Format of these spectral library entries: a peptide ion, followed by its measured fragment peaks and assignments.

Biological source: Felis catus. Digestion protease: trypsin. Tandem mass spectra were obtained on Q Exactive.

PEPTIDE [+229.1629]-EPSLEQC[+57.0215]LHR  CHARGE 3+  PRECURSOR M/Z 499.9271
101.072 13 immonium Q
102.056 34 immonium E
110.072 54 immonium H
112.087 5 immonium R-NH3
116.017 3
116.071 5
120.081 10
133.043 14 immonium C(cam)
136.076 5
155.093 3
156.077 5
156.592 6 y2++
158.092 10 y1-NH3
169.134 3
173.150 4
175.119 66 y1
175.155 6
185.092 3 int. PS
186.153 4
188.160 10
215.139 3
229.167 3
230.170 100 cleaved tag
240.098 7
240.144 4
246.127 4
248.181 22
249.150 11
251.150 4 int. LH
252.146 9
258.155 4
263.148 3
271.661 3
273.213 3
277.141 3
278.125 3
293.150 3 y4++
294.169 3 y2-H2O
295.151 12 y2-NH3
312.178 24 y2
327.692 4
331.219 16 a1
341.691 3
345.198 3
348.174 9 y8+++
348.668 5 y5-NH3++
349.243 9
359.213 66 b1
376.276 22
377.239 13
386.260 3
408.237 3 y3-NH3
412.694 4 y6-H2O++
416.232 5
425.262 20 y3
456.266 12 b2
463.309 8
464.267 9
467.759 3
490.305 3
494.219 3
502.267 4
505.323 5
507.317 3
515.304 19 a3
525.288 32 b3-H2O
530.349 3
534.345 7
535.309 4
539.239 3 int. QC[+57.0215]LH
542.296 4
543.298 89 b3
568.267 5 y4-NH3
576.282 3
585.293 35 y4
610.375 3
618.403 6
621.379 17
622.367 5
628.387 23 a4
638.372 5 b4-H2O
640.354 7
655.373 3
656.382 40 b4
682.375 6
695.342 5
696.325 19 y5-NH3
713.352 29 y5
757.430 4 a5
768.446 9
785.424 18 b5
807.352 9
824.374 7
825.361 5 y6-NH3
839.484 17
840.485 37
842.377 10
843.511 19
844.494 4
913.485 4 b6
Chance of being right: 0.99